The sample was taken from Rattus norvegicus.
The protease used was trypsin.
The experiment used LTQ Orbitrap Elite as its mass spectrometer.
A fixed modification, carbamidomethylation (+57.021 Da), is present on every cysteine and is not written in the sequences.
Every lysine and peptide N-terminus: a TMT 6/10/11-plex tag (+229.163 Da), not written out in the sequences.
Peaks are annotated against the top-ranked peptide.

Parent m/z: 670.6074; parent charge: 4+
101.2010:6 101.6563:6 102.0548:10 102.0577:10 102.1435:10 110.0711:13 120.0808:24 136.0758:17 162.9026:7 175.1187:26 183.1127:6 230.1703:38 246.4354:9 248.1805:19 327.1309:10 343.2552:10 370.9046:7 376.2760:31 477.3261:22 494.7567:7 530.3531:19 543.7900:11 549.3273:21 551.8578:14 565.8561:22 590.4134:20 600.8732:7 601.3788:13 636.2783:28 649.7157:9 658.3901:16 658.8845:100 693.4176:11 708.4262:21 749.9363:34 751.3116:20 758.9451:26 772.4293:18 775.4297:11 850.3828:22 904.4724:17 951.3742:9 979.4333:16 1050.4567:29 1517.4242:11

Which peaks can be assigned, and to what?
102.05: imm E
120.08: imm F
175.12: y1
230.17: cleaved tag
565.86: b6++
601.38: b7++
636.28: y5
658.88: b8++
708.43: b9++
749.94: b10-H2O++
751.31: y6
758.95: b10++
850.38: y7
979.43: y8
1050.46: y9

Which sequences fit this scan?
KEFPGLADVTIAEVDCTAER
Chance of being right: 99%